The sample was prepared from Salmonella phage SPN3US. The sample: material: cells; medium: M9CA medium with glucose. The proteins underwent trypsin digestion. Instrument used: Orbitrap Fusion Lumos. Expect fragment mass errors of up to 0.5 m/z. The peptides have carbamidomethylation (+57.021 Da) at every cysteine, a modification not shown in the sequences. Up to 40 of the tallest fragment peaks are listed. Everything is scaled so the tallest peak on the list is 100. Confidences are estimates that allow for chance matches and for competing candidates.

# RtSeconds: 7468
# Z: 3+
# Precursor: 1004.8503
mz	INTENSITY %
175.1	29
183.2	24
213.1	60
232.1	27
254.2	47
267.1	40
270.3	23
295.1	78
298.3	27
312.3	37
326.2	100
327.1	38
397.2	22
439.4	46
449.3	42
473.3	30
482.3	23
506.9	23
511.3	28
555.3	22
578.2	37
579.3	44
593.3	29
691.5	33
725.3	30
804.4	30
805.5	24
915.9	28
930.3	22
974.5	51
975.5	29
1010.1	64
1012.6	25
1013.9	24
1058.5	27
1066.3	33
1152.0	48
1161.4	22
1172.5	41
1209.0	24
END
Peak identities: 175.1 y1, 312.3 y2, 449.3 y3, 578.2 y4, 691.5 y5, 804.4 y6, 974.5 y8, 915.9 y15²⁺, 1066.3 y18²⁺, 1152.0 y20²⁺, 1161.4 b22²⁺, 295.1 y2-NH3, 579.3 b6-H2O, 1209.0 y21²⁺ or b23-H2O²⁺, 975.5 y8 iso1
Possible identities:
- GTLPDLLATLSTVYEYDADGLLLEHHR	0.90
Chemical formula: C135H210N34O44; Calculated mass: 3011.5240 Da; Error: +1.7 ppm; Explained intensity: 40%; Cleavages seen: 10 of 26; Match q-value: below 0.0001; Protein: Putative virion structural protein 25 (SPN3US_0258, G5DF01); Position in protein: 412-438; Organism: Salmonella phage; Precursor neutral mass: 3011.529 Da; Order taken from the database: G1-L7, A8-T9, L10-T12, V13-D19, G20-L21